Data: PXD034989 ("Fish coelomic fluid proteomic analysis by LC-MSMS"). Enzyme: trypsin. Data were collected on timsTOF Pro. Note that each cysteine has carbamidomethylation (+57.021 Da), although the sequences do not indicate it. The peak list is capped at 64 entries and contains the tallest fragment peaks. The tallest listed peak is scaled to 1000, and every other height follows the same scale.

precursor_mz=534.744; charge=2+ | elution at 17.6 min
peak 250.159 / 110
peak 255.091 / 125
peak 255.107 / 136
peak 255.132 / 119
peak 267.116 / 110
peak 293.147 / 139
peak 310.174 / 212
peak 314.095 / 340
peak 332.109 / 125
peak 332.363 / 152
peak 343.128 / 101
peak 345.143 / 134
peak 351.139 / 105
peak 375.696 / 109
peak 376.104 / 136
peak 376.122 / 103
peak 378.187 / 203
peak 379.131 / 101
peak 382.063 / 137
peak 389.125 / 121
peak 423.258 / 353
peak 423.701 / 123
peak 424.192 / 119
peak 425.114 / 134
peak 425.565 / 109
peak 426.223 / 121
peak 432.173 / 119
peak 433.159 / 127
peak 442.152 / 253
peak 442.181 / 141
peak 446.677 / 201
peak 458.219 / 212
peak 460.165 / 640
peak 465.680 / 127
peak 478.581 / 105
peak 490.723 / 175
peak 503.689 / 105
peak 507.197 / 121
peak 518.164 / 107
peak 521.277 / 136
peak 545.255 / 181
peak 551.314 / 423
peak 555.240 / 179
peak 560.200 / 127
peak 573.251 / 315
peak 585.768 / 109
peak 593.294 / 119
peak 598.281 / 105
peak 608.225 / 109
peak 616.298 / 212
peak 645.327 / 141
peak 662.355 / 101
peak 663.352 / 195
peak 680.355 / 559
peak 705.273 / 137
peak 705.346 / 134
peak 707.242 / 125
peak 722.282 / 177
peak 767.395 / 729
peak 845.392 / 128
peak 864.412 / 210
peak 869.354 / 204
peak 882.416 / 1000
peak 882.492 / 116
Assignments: 310.174: y2 +YK, 423.258: y3 +I, 551.314: y4 +Q, 680.355: y5 +E, 767.395: y6 +S, 882.416: y7 +D, 389.125: b4, 518.164: b5 +E, 293.147: y2-17, 662.355: y5-18, 864.412: y7-18, 314.095: internal DSE-18, 332.109: internal DSE, 458.219: internal SEQI, 460.165: internal DSEQ
Leading candidate: DADSEQIYK
Probability: 99%
Calculated mass: 1067.4771 Da; Share of listed intensity explained: 43%; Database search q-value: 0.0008; Measured neutral mass: 1067.473 Da